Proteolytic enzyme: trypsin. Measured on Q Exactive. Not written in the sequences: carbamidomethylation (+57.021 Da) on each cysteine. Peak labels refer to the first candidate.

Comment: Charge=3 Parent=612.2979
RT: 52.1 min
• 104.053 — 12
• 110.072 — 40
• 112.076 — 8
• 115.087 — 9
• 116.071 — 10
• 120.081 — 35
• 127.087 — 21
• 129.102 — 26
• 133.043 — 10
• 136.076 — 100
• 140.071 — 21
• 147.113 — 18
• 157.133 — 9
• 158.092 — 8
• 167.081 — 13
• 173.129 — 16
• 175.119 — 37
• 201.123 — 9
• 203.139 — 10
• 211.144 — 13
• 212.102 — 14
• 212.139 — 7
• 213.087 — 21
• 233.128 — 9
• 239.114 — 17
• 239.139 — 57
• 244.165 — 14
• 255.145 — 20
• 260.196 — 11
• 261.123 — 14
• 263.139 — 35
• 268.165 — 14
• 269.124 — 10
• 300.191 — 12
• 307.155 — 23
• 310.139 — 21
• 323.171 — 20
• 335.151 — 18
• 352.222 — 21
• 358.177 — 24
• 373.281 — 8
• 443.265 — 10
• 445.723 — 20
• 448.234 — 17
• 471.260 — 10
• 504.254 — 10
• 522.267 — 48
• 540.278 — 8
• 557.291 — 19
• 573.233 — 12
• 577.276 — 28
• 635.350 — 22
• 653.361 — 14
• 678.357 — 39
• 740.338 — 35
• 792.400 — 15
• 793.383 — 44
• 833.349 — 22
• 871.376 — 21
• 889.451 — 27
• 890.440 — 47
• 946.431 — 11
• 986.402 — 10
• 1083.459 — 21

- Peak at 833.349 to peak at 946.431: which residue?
  The interval measures 113.082 and matches leucine or isoleucine (L/I), residue mass 113.084.

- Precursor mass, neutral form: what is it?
  Multiplying (m/z − 1.00728) by 3 gives a neutral mass of 1833.872 Da.

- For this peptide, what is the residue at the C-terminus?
  Arginine (R).

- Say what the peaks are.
  175.119 = y1; 522.267 = y4; 678.357 = y6; 792.400 = y7; 889.451 = y8; 201.123 = b2; 573.233 = b5; 833.349 = b7; 946.431 = b8; 158.092 = y1-NH3; 255.145 = y2-NH3; 504.254 = y4-H2O; 173.129 = a2; 269.124 = int(PNG); 310.139 = int(DPP); 358.177 = int(PPY); 471.260 = int(PPYI); 133.043 = immonium C(cam); 136.076 = immonium Y

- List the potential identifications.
  VTCDPPYIPNGVYSPR
Certainty: 0.99
Runners-up: none